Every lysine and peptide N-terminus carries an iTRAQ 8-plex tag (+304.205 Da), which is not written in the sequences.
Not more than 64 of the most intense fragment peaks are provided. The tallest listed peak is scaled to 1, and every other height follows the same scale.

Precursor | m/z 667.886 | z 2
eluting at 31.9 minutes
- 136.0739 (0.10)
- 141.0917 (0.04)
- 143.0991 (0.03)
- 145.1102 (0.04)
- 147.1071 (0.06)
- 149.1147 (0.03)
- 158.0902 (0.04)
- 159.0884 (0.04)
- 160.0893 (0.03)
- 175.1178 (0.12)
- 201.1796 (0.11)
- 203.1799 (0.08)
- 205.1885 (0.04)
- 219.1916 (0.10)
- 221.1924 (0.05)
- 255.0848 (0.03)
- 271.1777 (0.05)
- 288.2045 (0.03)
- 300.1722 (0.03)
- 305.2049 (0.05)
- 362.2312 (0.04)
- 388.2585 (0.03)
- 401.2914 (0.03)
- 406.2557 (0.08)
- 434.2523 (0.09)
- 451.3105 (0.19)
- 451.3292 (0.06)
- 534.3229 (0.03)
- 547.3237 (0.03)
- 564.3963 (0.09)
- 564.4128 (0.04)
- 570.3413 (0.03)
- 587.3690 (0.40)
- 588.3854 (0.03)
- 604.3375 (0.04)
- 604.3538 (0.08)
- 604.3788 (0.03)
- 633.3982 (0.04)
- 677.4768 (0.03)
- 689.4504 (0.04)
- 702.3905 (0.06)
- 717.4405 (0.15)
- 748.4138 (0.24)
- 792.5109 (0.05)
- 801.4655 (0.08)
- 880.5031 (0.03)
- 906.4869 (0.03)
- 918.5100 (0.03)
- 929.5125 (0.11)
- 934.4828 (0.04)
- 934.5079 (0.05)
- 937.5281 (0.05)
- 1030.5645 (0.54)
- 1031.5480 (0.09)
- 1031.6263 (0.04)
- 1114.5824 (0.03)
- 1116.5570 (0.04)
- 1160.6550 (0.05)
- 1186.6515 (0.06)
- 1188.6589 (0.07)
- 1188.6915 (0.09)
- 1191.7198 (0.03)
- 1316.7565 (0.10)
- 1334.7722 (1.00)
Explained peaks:
175.1178 → y1 +R
288.2045 → y2 +L
401.2914 → y3 +L
587.3690 → y4 +W
702.3905 → y5 +D
801.4655 → y6 +V
929.5125 → y7 +Q
406.2557 → b1 +T
534.3229 → b2 +Q
633.3982 → b3 +V
748.4138 → b4 +D
934.4828 → b5 +W
1160.6550 → b7 +LL
158.0902 → y1-NH3
271.1777 → y2-NH3
570.3413 → y4-NH3
1030.5645 → b6-NH3
1334.7722 → precursor
Ranked matches:
1) TQVDWLLR	99%
Modified residues: only the fixed ones; Molecular formula: C54[13C]7H99N16[15N]O16; Theoretical neutral mass: 1333.7661 Da; Matched intensity: 53%; Backbone bonds with an ion: 7 of 7; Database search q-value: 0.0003; Observed mass: 1333.757 Da; Residues the ladder does not order: none

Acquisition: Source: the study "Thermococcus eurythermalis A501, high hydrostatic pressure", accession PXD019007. Sampled organism(s): Thermococcus eurythermalis. Sample conditions: strain: A501; material: cells; medium: Thermococcales rich medium; genome: CP008887-CP008888. Proteins were cut into peptides with trypsin. The mass spectrometer used for acquisition was TripleTOF 5600.